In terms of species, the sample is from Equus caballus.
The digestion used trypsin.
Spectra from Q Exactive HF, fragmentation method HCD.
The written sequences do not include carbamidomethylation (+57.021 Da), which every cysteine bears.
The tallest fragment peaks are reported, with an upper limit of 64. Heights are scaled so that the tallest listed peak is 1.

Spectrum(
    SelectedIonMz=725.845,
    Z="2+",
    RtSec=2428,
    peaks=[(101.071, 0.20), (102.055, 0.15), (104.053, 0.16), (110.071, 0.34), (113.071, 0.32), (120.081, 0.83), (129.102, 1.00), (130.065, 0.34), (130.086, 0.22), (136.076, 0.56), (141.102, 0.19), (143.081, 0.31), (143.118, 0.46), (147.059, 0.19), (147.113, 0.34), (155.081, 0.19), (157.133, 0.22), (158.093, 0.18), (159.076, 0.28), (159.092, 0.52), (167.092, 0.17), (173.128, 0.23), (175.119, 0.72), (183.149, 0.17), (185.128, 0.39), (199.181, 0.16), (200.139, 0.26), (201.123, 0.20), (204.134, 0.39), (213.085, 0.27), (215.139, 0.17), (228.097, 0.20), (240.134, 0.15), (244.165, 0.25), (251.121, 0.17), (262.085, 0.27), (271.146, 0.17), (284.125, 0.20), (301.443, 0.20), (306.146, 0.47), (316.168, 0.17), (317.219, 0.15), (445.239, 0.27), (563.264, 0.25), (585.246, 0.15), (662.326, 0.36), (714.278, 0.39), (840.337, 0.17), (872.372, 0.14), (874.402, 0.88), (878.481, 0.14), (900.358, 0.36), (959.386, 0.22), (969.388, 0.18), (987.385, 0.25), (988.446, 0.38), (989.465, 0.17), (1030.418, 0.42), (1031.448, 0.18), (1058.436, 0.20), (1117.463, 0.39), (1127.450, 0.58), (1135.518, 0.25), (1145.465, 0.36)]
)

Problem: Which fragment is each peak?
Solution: 175.119 -> y(1) +R, 662.326 -> y(5), 874.402 -> y(7) +PD, 988.446 -> y(8) +N, 1135.518 -> y(9) +F, 185.128 -> b(2) +LA, 316.168 -> b(3) +M, 158.093 -> y(1)-NH3, 157.133 -> a(2), 104.053 -> imm. M, 120.081 -> imm. F, 159.092 -> imm. W

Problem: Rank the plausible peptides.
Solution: LAMFNPDVSWDR
Est. probability: 99%

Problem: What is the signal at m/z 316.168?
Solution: Ion b(3) is the peak at m/z 316.168: the first 3 residues (LAM), charge 1+.

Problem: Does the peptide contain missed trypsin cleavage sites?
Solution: The peptide contains none.